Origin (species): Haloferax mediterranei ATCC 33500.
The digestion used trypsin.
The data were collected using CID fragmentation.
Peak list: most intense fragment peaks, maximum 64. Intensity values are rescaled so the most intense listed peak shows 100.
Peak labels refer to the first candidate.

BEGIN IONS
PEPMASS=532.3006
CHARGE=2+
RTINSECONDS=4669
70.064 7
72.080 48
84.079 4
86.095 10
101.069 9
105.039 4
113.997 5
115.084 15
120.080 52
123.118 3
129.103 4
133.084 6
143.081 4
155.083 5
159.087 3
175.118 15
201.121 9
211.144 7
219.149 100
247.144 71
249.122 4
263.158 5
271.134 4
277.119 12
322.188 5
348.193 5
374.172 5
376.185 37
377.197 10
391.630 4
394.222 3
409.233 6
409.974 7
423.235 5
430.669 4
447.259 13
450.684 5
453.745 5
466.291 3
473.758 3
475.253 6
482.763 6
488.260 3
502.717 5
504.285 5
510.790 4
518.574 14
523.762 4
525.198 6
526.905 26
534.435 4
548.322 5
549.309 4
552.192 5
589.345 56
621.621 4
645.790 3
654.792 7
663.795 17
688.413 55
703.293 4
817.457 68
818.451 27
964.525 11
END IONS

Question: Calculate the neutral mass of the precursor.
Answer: In daltons, 1062.587, from (m/z − 1.00728) × 2.

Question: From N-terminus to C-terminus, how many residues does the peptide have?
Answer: 9 residues.

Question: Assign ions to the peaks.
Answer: y1 (175.12), y2 (322.19), y5 (589.35), y6 (688.41), y7 (817.46), y7^2 (409.23), y8 (964.53), y8^2 (482.76), b2 (247.14), b3 (376.19), b4 (475.25), y8-18^2 (473.76), a2 (219.15), a3 (348.19), a4 (447.26), int(GP) (155.08), int(PI) (211.14), int(FE-28) (249.12), int(FE) (277.12), immonium P (70.06), immonium V (72.08), immonium L/I (86.10), immonium F (120.08)

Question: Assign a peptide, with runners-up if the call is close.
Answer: VFEVGPIFR
Match confidence: high
Lower-ranked matches: none